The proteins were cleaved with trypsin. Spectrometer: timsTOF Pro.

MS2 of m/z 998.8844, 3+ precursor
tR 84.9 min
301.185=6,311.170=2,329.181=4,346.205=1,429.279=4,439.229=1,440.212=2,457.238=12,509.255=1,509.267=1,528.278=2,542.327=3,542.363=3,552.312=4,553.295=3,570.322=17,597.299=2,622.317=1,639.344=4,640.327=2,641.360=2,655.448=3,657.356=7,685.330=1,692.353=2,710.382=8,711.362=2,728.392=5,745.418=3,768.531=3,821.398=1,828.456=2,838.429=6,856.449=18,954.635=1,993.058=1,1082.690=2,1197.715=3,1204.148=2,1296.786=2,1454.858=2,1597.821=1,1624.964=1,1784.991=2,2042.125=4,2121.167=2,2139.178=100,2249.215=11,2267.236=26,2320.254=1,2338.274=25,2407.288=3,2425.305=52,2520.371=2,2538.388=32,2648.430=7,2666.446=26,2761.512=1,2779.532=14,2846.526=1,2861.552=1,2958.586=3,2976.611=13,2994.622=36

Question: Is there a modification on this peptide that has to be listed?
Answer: Reportable modification: yes; carbamidomethylation on C13.

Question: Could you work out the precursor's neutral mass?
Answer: Taking the proton mass 1.00728 off the m/z and then multiplying by 3 gives 2993.631 Da.

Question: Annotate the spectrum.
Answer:
  301.185 y3
  429.279 y4
  542.363 y5
  655.448 y6
  768.531 y7
  954.635 y9
  1082.690 y10
  1197.715 y11
  1296.786 y12
  1454.858 y14
  1624.964 y16
  1784.991 y17
  993.058 y19++
  2042.125 y20
  2139.178 y21
  2267.236 y22
  2338.274 y23
  2425.305 y24
  2538.388 y25
  2666.446 y26
  2779.532 y27
  329.181 b3
  457.238 b4
  570.322 b5
  657.356 b6
  728.392 b7
  856.449 b8
  2121.167 y21-H2O
  2249.215 y22-H2O
  2320.254 y23-H2O
  2407.288 y24-H2O
  1204.148 y24-H2O++
  2520.371 y25-H2O
  2648.430 y26-H2O
  2761.512 y27-H2O
  311.170 b3-H2O
  439.229 b4-H2O
  440.212 b4-NH3
  552.312 b5-H2O
  553.295 b5-NH3
  639.344 b6-H2O
  640.327 b6-NH3
  710.382 b7-H2O
  711.362 b7-NH3
  542.327 a5
  828.456 a8
  2994.622 p

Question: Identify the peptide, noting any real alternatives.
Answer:
  NTLQLSAQPGSLC[Carbamidomethyl]GLSAVDQSVLILKPGK	very strong

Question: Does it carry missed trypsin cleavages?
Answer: No missed cleavages.

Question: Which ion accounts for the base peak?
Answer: That peak, m/z 2139.178, is y21: the last 21 residues (PGSLCGLSAVDQSVLILKPGK), charge 1+.

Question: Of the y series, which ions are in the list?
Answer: y3, y4, y5, y6, y7, y9, y10, y11, y12, y14, y16, y17, y19, y20, y21, y22, y23, y24, y25, y26 and y27.

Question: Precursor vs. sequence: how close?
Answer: theoretical_mz=998.8813; error=+3.1 ppm.